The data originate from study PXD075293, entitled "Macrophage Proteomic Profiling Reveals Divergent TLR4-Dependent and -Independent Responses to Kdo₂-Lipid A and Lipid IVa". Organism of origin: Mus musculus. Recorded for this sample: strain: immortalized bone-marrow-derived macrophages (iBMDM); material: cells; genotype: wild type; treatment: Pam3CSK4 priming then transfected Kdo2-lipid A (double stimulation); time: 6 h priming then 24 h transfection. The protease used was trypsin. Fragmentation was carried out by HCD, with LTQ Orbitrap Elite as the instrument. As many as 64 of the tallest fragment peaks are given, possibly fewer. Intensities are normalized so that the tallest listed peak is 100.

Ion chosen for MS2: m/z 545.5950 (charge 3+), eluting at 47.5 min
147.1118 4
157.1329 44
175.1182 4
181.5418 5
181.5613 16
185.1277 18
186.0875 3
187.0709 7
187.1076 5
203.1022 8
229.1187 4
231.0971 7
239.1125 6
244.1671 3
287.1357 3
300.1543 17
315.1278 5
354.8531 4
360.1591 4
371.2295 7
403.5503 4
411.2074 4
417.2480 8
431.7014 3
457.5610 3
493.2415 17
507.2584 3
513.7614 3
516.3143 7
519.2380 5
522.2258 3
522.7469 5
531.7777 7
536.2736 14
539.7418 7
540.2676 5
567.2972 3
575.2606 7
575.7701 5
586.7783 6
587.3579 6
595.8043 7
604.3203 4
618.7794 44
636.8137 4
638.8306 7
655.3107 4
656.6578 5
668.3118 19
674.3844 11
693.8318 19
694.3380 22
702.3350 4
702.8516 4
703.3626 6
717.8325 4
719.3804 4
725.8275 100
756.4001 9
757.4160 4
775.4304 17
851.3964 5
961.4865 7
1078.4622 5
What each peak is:
y13++	725.8275
a2	157.1329
y11++	618.7794
y12++	668.3118
b2	185.1277
b3	300.1543
y10++	575.2606
y9++	539.7418
y11-CH4SO++	586.7783
y9	1078.4622
int. VS	187.1076
int. LD	229.1187
y1	147.1118
y2	244.1671
Interpretation: ALDVSASDEEM[Oxidation]ARPK
Probability: 0.99
Other contenders: -
Precursor error: +0.9 ppm; Share of listed intensity explained: 46%; Bonds covered: 7 of 14; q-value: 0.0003; Protein: Acylamino-acid-releasing enzyme (Apeh, Q8R146); Location: 181-195; Protein's organism: Mus musculus; Measured neutral mass: 1633.763 Da